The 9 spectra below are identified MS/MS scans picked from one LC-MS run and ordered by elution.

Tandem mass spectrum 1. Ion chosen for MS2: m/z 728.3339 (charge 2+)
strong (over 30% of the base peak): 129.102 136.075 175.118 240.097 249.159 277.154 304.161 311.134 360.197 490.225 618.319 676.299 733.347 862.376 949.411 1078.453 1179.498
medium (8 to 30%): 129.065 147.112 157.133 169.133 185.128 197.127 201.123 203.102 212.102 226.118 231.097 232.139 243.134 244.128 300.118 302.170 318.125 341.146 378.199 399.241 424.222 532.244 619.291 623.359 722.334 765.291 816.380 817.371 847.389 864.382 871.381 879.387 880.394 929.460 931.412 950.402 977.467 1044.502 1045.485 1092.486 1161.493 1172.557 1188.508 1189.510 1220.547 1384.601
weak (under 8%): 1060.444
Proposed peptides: {"YLTESWGSGDQGR": "90%"}
Fragment annotation: y1 at 175.118; y2 at 232.139; y3 at 360.197; y5 at 532.244; y7 at 676.299; y8 at 862.376; y9 at 949.411; y10 at 1078.453; y11 at 1179.498; b2 at 277.154; b3 at 378.199; y10-H2O at 1060.444; y11-H2O at 1161.493; a2 at 249.159; int. TE-CO at 203.102; int. TE at 231.097; imm Y at 136.075
Probable second peptide in the scan: QQALDDKYQDLMDKGEER (3+), giving y2 at 304.161; y4 at 490.225; y5 at 618.319; y6 at 733.347; y7 at 864.382; y8 at 977.467; y10 at 1220.547

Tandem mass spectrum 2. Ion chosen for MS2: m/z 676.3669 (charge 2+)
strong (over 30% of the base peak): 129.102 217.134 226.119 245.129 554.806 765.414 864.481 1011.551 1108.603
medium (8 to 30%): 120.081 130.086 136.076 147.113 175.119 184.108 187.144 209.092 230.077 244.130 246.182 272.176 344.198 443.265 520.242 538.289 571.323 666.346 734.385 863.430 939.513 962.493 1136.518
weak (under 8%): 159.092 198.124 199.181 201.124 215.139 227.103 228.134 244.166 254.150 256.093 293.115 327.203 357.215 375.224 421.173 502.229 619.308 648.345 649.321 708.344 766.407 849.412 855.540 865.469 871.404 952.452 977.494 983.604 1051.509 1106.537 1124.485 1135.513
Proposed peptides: {"DKPFVVQYEVK": "99%"}
Fragment annotation: y1 at 147.113; y2 at 246.182; y3 at 375.224; y4 at 538.289; y5 at 666.346; y6 at 765.414; y7 at 864.481; y8 at 1011.551; y9 at 1108.603; y9^2+ at 554.806; b2 at 244.130; y1-H2O at 129.102; y1-NH3 at 130.086; y3-H2O at 357.215; y5-NH3 at 649.321; b2-H2O at 226.119; b2-NH3 at 227.103; int. PF-CO at 217.134; int. VQ at 228.134; int. PF at 245.129; int. YE at 293.115; int. VVQ at 327.203; int. PFV at 344.198; int. QYE at 421.173; int. PFVV at 443.265; int. VQYE at 520.242; int. PFVVQ at 571.323; int. PFVVQY at 734.385; imm F at 120.081; imm Y at 136.076

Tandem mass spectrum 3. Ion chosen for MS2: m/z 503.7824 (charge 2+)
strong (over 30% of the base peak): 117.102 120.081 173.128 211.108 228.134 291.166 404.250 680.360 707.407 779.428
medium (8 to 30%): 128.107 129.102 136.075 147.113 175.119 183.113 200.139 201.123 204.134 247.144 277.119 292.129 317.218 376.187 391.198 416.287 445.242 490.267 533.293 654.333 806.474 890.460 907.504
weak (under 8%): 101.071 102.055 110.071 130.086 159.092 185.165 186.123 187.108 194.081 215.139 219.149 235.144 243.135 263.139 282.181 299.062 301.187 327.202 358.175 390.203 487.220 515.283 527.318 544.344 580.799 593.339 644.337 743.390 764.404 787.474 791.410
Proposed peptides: {"VQVFELSGK": "99%"}
Fragment annotation: y1 at 147.113; y2 at 204.134; y3 at 291.166; y4 at 404.250; y5 at 533.293; y6 at 680.360; y7 at 779.428; b2 at 228.134; b3 at 327.202; y1-H2O at 129.102; y1-NH3 at 130.086; y2-H2O at 186.123; y2-NH3 at 187.108; y5-H2O at 515.283; y8-NH3 at 890.460; y8-H2O^2+ at 445.242; b2-NH3 at 211.108; a2 at 200.139; int. LS-CO at 173.128; int. LS-H2O at 183.113; int. LS at 201.123; int. EL-CO at 215.139; int. VF-CO at 219.149; int. EL at 243.135; int. VF at 247.144; int. FE at 277.119; int. VFE-H2O at 358.175; int. VFE at 376.187; int. FEL at 390.203; imm Q at 101.071; imm E at 102.055; imm F at 120.081

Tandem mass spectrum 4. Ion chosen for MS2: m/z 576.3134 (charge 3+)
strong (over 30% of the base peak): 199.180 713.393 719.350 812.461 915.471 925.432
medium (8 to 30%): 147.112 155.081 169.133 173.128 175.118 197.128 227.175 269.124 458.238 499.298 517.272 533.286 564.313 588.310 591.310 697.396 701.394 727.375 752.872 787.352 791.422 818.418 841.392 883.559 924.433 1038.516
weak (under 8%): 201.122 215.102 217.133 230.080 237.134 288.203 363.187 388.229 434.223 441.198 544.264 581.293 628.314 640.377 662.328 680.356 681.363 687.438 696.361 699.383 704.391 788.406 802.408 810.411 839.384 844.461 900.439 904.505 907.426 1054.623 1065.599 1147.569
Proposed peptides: {"RTGAIVDVPVGEGMLGR": "99%"}
Fragment annotation: y1 at 175.118; y5 at 533.286; y6 at 662.328; y7 at 719.350; y8 at 818.418; y9 at 915.471; y9^2+ at 458.238; b5 at 499.298; b7 at 713.393; b8 at 812.461; b11 at 1065.599; b7-NH3 at 696.361

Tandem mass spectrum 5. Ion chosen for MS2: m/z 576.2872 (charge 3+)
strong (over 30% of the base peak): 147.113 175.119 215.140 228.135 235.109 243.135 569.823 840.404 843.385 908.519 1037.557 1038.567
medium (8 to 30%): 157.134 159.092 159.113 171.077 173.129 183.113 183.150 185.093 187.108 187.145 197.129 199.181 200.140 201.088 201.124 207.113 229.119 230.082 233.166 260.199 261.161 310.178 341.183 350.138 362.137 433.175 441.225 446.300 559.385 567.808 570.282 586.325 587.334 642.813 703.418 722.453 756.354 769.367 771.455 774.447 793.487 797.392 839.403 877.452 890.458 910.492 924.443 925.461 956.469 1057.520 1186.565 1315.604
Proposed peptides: {"INLAEETLSWEHER": "99%"}
Fragment annotation: y1 at 175.119; y3 at 441.225; y5 at 756.354; y6 at 843.385; y7 at 956.469; y8 at 1057.520; y9 at 1186.565; y10 at 1315.604; b2 at 228.135; a2 at 200.140; prec-H2O^3+ at 570.282; imm W at 159.092

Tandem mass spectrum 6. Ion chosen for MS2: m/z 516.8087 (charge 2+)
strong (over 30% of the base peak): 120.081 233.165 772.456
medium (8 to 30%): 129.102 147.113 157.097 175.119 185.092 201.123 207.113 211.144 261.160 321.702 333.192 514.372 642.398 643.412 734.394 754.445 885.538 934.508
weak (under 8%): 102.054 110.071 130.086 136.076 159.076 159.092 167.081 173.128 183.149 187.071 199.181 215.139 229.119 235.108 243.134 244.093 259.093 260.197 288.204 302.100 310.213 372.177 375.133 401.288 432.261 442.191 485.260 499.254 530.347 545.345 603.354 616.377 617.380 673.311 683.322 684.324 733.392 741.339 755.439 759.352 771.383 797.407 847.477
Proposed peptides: {"FIEELLIR": "98%"}
Fragment annotation: y1 at 175.119; y2 at 288.204; y3 at 401.288; y4 at 514.372; y5 at 643.412; y6 at 772.456; y7 at 885.538; b2 at 261.160; y6-H2O at 754.445; a2 at 233.165; int. IE-CO at 215.139; int. IE at 243.134; int. EE at 259.093; int. IEE at 372.177; int. IEEL at 485.260; imm E at 102.054; imm F at 120.081

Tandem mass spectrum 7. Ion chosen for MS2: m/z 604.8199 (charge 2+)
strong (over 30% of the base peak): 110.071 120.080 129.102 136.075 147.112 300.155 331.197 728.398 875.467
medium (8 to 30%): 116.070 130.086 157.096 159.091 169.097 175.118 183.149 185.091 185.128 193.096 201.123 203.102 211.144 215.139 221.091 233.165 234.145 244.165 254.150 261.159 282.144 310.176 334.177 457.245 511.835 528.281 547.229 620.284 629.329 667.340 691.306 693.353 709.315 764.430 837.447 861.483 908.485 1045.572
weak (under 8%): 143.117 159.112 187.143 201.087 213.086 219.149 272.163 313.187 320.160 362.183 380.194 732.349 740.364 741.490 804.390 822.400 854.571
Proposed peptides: {"YGIFVTAFYK": "99%"}
Fragment annotation: y1 at 147.112; y2 at 310.176; y3 at 457.245; y4 at 528.281; y5 at 629.329; y6 at 728.398; y7 at 875.467; y9 at 1045.572; b2 at 221.091; b3 at 334.177; y1-H2O at 129.102; y1-NH3 at 130.086; a2 at 193.096; int. VTA-H2O at 254.150; int. VTA at 272.163; int. TAF at 320.160; imm F at 120.080; imm Y at 136.075

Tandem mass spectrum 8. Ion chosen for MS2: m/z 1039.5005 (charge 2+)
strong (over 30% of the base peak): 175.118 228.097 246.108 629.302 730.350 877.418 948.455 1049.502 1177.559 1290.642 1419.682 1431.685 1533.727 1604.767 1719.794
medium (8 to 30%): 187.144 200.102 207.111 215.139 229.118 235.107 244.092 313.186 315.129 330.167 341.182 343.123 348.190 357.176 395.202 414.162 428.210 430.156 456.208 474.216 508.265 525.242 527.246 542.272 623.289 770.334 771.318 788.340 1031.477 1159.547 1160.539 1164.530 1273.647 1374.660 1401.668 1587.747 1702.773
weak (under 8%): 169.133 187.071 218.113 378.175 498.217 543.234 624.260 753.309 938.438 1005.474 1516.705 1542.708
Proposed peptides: {"SGTIDANELQTAFTSFGYR": "99%"}
Fragment annotation: y1 at 175.118; y3 at 395.202; y4 at 542.272; y5 at 629.302; y6 at 730.350; y7 at 877.418; y8 at 948.455; y9 at 1049.502; y10 at 1177.559; y11 at 1290.642; y12 at 1419.682; y13 at 1533.727; y14 at 1604.767; y15 at 1719.794; b3 at 246.108; b5 at 474.216; b8 at 788.340; y3-NH3 at 378.175; y4-NH3 at 525.242; y10-H2O at 1159.547; y10-NH3 at 1160.539; y12-H2O at 1401.668; y13-NH3 at 1516.705; y14-NH3 at 1587.747; y15-NH3 at 1702.773; b3-H2O at 228.097; b4-H2O at 341.182; b5-H2O at 456.208; b6-H2O at 527.246; b8-H2O at 770.334; b8-NH3 at 771.318; a3 at 218.113; int. DA at 187.071; int. TI-CO at 187.144; int. SF-CO at 207.111; int. TI at 215.139; int. ID at 229.118; int. SF at 235.107; int. NE at 244.092; int. ANE at 315.129; int. TID at 330.167; int. NEL at 357.176; int. ANEL at 428.210; int. DANE at 430.156

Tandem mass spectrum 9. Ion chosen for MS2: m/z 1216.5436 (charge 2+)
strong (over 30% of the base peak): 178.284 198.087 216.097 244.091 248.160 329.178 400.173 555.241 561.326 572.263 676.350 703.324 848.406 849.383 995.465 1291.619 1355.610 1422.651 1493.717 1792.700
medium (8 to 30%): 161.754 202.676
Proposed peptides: {"NTLQDMATAMGGM[+15.9949]VFGDDALETK": "90%"}
Fragment annotation: y2 at 248.160; y5 at 561.326; y6 at 676.350; y8 at 848.406; y9 at 995.465; y13 at 1355.610; b2 at 216.097; b3 at 329.178; b5 at 572.263; y13-CH4SO at 1291.619; y14-CH4SO at 1422.651; b2-H2O at 198.087; b5-NH3 at 555.241; int. QD at 244.091

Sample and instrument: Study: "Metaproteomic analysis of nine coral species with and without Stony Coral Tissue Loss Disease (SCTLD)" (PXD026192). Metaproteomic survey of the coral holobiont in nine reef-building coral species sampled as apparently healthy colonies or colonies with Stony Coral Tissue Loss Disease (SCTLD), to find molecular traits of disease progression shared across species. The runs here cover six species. The sample: organism: Dichocoenia stokesii; material: coral nubbin (tissue with skeleton). The proteins were cleaved with trypsin. The experiment used Orbitrap Fusion Lumos as its mass spectrometer.